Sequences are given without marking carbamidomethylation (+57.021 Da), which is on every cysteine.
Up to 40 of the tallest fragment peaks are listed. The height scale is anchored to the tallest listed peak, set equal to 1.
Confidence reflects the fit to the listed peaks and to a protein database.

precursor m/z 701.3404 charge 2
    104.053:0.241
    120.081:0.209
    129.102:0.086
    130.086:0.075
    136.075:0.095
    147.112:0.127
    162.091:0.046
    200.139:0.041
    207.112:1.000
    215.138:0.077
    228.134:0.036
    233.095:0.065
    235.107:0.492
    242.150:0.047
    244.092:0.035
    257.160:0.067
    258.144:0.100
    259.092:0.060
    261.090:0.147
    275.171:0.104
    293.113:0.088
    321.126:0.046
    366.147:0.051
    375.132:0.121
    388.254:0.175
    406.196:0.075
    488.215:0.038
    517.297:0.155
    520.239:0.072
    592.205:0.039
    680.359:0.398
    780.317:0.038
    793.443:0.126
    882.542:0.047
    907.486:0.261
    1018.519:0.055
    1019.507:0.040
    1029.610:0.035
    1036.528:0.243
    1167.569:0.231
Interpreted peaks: [(104.053, "immonium M"), (120.081, "immonium F"), (129.102, "y(1)-H2O"), (130.086, "y(1)-NH3"), (136.075, "immonium Y"), (147.112, "y(1)"), (200.139, "int NI-CO"), (207.112, "a(2)"), (228.134, "int NI"), (233.095, "int ME-CO"), (235.107, "b(2)"), (242.150, "int LQ"), (244.092, "int EN"), (257.160, "y(2)-H2O"), (258.144, "y(2)-NH3"), (261.090, "int ME"), (275.171, "y(2)"), (293.113, "int YE"), (366.147, "b(3)"), (375.132, "int MEN"), (388.254, "y(3)"), (406.196, "int IYE"), (488.215, "int MENI"), (517.297, "y(4)"), (520.239, "int ENIY"), (592.205, "b(5)-NH3"), (680.359, "y(5)"), (793.443, "y(6)"), (907.486, "y(7)"), (1018.519, "y(8)-H2O"), (1019.507, "y(8)-NH3"), (1036.528, "y(8)"), (1167.569, "y(9)")]
What it could be:
1) SFMENIYELQK, probability 0.99
Chemical formula: C63H96N14O20S
Calculated mass: 1400.6646 Da
Share of listed intensity explained: 94%
Bond coverage: 9 of 10
Observed mass: 1400.666 Da
Stretches of unproven order: S1-F2

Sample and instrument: The biological material was derived from Actinia fragacea. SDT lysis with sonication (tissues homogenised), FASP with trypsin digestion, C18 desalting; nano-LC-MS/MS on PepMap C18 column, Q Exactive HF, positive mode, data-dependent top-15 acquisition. Recorded for this sample: material: nematocysts; extract: SDT buffer protein extract, trypsin digest. Digestion was done with trypsin. The measurements were made on Q Exactive HF.